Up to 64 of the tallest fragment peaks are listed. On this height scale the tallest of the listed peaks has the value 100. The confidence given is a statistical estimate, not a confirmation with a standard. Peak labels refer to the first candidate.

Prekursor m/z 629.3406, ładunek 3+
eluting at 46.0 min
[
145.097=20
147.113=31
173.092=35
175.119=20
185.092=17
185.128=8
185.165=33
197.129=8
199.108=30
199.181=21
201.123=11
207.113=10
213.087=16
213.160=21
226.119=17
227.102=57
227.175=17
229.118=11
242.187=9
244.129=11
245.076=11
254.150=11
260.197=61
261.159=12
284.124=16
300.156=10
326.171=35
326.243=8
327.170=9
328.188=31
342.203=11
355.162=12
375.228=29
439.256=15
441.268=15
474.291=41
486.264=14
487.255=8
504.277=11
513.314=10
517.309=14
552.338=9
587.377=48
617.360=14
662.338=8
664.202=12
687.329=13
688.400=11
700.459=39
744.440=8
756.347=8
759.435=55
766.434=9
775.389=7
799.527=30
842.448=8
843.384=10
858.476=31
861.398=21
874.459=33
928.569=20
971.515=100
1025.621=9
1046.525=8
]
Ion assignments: 147.113 [y1] | 260.197 [y2] | 375.228 [y3] | 474.291 [y4] | 587.377 [y5] | 700.459 [y6] | 799.527 [y7] | 928.569 [y8] | 1025.621 [y9] | 513.314 [y9^2] | 244.129 [b2] | 487.255 [b4] | 687.329 [b6] | 861.398 [b8] | 242.187 [y2-H2O] | 226.119 [b2-H2O] | 227.102 [b2-NH3] | 756.347 [b7-H2O] | 843.384 [b8-H2O] | 326.171 [int. PEV] | 326.243 [int. VLI] | 328.188 [int. IVD] | 342.203 [int. EVL] | 439.256 [int. PEVL] | 441.268 [int. LIVD] | 552.338 [int. PEVLI]
Suggested sequence: DKKDEASSPEVLIVDLK
Estimated probability: 0.99
Modified residues: none | Calculated mass: 1885.0044 Da | Residues the ladder does not order: D1-K2, K3-D4, E5-A6

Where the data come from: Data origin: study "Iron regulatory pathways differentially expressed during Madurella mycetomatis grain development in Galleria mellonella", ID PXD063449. Derived from Madurella mycetomatis. Madurella mycetomatis grain formation was studied in a Galleria mellonella larval infection model by transcriptomics. The sample: strain: MM55; material: mycelia; treatment: iron limitation; time: 7 days; medium: iron-deplete yeast nitrogen base with glucose and glutamine, pH 6.5; extract: SDS lysate, FASP tryptic digest. The proteins were cleaved with trypsin. For these measurements the instrument was Q Exactive and fragmentation was done by HCD.